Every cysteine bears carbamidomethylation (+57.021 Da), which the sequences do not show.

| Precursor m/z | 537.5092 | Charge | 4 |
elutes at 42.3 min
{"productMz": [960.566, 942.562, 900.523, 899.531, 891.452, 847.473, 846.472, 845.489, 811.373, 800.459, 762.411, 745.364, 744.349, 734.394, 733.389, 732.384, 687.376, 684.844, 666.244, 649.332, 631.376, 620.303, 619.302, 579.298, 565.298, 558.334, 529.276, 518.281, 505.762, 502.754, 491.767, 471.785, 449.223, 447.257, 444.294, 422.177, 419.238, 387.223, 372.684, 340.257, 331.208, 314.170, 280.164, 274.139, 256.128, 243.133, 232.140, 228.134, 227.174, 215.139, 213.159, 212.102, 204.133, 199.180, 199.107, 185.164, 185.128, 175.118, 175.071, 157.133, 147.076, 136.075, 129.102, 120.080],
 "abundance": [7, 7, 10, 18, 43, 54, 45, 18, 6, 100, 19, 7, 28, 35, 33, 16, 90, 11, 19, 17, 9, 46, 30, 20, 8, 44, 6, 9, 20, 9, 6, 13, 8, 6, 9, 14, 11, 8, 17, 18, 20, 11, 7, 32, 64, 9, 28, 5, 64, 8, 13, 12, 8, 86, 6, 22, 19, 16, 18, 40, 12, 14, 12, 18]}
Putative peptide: KLCNHPFLFPNIEDSCR [fairly confident, 90%]
Mods: only the fixed ones
Calculated monoisotopic mass: 2146.0088 Da
Error: -0.5 ppm
Bond coverage: 7 of 16
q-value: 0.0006
Source protein: SWI/SNF chromatin remodeling complex core catalytic subunit swsn-4 (swsn-4, G5EF53)
Protein positions: 816-832
Organism: Caenorhabditis elegans
Neutral mass: 2146.008 Da
Order not shown by the fragments: K1-F7, P10-N11, E13-D14, S15-C16
Peak annotations: immonium F 120.080, y1 175.118, y3 422.177, b7^2 449.223, b8^2 505.762, b9^2 579.298, b10-NH3^2 619.302, y5 666.244, b11^2 684.844, b12-H2O^2 732.384

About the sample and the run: Taxon: Caenorhabditis elegans. Digestion was done with trypsin. The instrument was Orbitrap Exploris 480, and the fragmentation method was HCD.